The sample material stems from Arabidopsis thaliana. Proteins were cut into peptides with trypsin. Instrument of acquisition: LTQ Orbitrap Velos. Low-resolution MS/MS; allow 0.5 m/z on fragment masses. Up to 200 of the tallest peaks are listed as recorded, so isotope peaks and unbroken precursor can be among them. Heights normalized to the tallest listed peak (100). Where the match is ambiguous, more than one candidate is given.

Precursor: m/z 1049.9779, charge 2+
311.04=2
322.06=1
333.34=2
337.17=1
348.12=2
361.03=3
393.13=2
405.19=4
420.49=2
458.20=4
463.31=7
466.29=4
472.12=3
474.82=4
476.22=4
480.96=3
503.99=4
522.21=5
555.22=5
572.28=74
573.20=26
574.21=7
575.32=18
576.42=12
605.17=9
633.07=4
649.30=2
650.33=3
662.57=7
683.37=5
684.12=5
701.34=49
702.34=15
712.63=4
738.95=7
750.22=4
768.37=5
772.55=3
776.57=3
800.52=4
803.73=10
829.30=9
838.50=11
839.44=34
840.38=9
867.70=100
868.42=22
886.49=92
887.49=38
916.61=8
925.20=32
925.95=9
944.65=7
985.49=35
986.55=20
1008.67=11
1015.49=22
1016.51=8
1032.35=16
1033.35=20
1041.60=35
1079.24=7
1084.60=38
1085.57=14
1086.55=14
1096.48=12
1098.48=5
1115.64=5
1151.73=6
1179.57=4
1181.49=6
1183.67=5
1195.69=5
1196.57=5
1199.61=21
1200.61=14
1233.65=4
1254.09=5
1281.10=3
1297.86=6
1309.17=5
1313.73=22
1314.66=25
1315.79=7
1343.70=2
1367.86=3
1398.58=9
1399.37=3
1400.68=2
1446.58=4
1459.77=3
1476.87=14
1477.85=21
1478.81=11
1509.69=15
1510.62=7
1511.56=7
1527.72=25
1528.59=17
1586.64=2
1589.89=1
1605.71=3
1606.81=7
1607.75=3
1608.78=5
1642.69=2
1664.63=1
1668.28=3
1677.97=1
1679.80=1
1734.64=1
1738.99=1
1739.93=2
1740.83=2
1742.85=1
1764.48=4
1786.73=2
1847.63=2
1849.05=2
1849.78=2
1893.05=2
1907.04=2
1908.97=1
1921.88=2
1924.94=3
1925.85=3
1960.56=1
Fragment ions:
348.12,b3-H2O
405.19,b4-H2O
458.20,y3-NH3
466.29,a5
476.22,b5-H2O
555.22,y4-NH3
572.28,y4
573.20,y4 isotope
605.17,b6-H2O
683.37,y5-H2O
701.34,y5
702.34,y5 isotope
738.95,y12++
768.37,b7-H2O
829.30,y6
867.70,y15++
868.42,y7-H2O
886.49,y7
887.49,y7 isotope
925.20,y16++
985.49,y8
986.55,y8 isotope
1015.49,b9
1016.51,b9 isotope
1084.60,y9
1085.57,y9 isotope
1096.48,b10-H2O
1199.61,y10
1200.61,y10 isotope
1313.73,y11
1398.58,b13
1459.77,y12-NH3
1476.87,y12
1509.69,b14-H2O
1527.72,b14
1528.59,b14 isotope
1605.71,y13
1606.81,b15-H2O
1924.94,b17
1925.85,b17 isotope
Rank 1: SYN(deam)GAEYNDVVGKEPNWR
ID confidence: 75%
Other contenders: SYNGAEYN(deam)DVVGKEPNWR [20%]